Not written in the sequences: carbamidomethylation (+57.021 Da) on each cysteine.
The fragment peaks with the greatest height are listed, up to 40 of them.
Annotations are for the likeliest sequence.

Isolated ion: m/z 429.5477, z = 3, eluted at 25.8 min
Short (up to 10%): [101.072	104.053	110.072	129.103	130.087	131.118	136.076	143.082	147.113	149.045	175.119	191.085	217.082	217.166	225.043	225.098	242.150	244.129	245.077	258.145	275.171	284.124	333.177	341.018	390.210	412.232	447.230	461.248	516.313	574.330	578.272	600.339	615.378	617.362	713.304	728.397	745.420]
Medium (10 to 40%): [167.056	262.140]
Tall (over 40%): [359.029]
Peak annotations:
| m/z | ion |
|---|---|
| 175.119 | y1 +R |
| 390.210 | y3 +SQ |
| 461.248 | y4 +A |
| 574.330 | y5 +I |
| 713.304 | b7 |
| 191.085 | a2 |
| 101.072 | immonium Q |
| 104.053 | immonium M |
| 110.072 | immonium H |
Likeliest peptide: SMSHQAAIASQR
Confidence: 0.90
Close rivals: -
Calculated monoisotopic mass: 1285.6197 Da
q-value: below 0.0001
Protein match: Vacuolar protein sorting-associated protein 26B (VPS26B, Q4G0F5)
Position in protein: 302-313
Protein's organism: Homo sapiens
Neutral mass: 1285.621 Da
Order taken from the database: S1-A7, S10-Q11

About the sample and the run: Sample species: Homo sapiens. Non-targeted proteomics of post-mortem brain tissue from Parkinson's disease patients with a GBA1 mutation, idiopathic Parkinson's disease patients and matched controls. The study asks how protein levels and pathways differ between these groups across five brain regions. Conditions of this sample: material: brain tissue; clinical group: idiopathic Parkinson's disease. Protein digestion was performed with trypsin. For these measurements the instrument was Q Exactive HF and fragmentation was done by HCD.